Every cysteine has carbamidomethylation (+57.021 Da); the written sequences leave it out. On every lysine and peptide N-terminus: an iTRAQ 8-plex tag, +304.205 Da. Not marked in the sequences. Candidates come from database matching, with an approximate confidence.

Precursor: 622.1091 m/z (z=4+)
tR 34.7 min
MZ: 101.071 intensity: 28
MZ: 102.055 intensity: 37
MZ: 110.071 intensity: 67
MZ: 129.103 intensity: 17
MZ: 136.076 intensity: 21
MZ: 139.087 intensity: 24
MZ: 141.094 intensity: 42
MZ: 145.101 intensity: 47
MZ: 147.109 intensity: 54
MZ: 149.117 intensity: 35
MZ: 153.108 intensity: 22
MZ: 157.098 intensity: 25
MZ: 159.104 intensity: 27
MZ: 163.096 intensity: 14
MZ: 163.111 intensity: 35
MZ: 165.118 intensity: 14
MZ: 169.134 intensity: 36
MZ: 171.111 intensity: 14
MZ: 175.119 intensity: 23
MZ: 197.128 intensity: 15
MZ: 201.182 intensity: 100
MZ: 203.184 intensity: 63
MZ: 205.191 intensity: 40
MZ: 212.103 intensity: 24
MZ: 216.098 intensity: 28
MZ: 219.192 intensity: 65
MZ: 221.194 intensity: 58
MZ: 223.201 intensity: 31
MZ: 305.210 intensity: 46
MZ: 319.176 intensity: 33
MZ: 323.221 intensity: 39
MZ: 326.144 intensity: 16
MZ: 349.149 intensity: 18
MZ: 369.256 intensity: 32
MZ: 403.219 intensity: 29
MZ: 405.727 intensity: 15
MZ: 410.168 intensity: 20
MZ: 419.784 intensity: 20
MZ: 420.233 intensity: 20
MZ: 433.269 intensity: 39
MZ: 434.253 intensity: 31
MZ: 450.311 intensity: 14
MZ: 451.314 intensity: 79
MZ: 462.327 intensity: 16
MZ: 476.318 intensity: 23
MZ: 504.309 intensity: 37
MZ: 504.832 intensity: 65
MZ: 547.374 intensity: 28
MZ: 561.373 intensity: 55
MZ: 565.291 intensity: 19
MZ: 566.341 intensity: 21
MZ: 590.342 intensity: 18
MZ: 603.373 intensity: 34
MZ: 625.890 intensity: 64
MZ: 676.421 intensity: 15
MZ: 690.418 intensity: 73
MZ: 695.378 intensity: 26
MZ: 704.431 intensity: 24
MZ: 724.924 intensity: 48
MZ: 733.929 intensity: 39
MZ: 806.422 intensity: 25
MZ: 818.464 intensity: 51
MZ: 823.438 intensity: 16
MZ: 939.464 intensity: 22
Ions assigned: 451.31 y1 | 566.34 y2 | 695.38 y3 | 823.44 y4 | 369.26 b1^2 | 419.78 b2^2 | 476.32 b3^2 | 504.83 b4^2 | 561.37 b5^2 | 625.89 b6^2 | 690.42 b7^2 | 733.93 b8^2 | 806.42 y4-NH3 | 403.22 y4-H2O^2 | 724.92 b8-H2O^2 | 101.07 Q immonium | 102.06 E immonium | 305.21 intact tag
Sequence: KTLGLEESPVQEDK [confident]
Calculated monoisotopic mass: 2484.4203 Da; Cleavages seen: 12 of 13; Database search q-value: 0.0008; Observed mass: 2484.407 Da; Order not fixed by the main ion series: P9-V10

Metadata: Origin (species): Capra hircus. Sample details: strain: Anhui white goat; material: ovary; itraq mix: prepubertal and pubertal ovaries. Digestion of the proteins employed trypsin. Instrument = Q Exactive HF.